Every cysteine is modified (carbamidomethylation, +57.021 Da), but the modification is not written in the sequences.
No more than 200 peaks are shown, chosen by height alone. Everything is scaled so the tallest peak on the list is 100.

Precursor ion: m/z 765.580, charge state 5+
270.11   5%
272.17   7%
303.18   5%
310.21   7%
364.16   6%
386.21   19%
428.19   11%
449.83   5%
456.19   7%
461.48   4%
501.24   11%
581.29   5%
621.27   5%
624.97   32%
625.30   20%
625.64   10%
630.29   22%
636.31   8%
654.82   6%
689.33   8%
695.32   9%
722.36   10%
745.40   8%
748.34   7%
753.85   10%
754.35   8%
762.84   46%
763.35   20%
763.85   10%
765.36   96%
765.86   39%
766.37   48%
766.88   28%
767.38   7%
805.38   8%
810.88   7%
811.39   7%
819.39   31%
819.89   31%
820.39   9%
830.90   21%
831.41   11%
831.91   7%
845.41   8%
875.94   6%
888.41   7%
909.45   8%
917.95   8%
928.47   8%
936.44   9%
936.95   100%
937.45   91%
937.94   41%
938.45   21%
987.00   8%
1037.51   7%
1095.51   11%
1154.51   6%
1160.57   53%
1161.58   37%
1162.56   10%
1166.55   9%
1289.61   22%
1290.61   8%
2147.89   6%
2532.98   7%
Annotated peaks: y2 +PR 272.17, y3 +N 386.21, y4 +D 501.24, y5 +E 630.29, y7 +SK 845.41, y10 +PAF 1160.57, y11 +E 1289.61, y14²⁺ +GWK 830.90, y15²⁺ +D 888.41, y16²⁺ +P 936.95, y16³⁺ 624.97, b11²⁺ 654.82, b13²⁺ +SE 762.84, b14²⁺ +L 819.39, b15²⁺ +L 875.94, y11-H2O²⁺ 636.31, b10-NH3 1162.56, b10-H2O²⁺ 581.29, b12-H2O²⁺ 689.33, b13-H2O²⁺ 753.85, b14-NH3²⁺ 810.88, b16-NH3²⁺ 917.95, int(PDG) 270.11, int(PDGW) 456.19, y16³⁺+i 625.30, y16³⁺+2i 625.64, b13-H2O²⁺+i 754.35, b14-NH3²⁺+i 811.39, b14²⁺+i 819.89, b14²⁺+2i 820.39, y14²⁺+i 831.41, y14²⁺+2i 831.91, y16²⁺+i 937.45, y16²⁺+2i 937.94, y16²⁺+3i 938.45, y10+i 1161.58, y11+i 1290.61
Hits:
1. NQKPKPENQDESELLTVPDGWKEPAFSKEDNPR via the M+1 peak: 0.90
Elemental formula: C166H256N46O58; Calculated mass: 3821.8497 Da; Share of listed intensity explained: 65%; Bonds covered: 14 of 32; From protein: KRR1 small subunit processome component homolog (KRR1, Q13601); Location: 20-52; Protein's organism: Homo sapiens; Stretches of unproven order: N1-E11, S12-E13, T16-V17, G20-K22, P24-F26, S27-K28, P32-R33

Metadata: The sample originates from Homo sapiens. Sample conditions: material: lung tissue; clinical group: lung squamous cell carcinoma tumor; method: label-free LC-MS/MS, Q Exactive, basic reversed-phase fractionation; fraction: bRPLC fraction 01. Cleavage enzyme: trypsin. Ion dissociation was performed by HCD.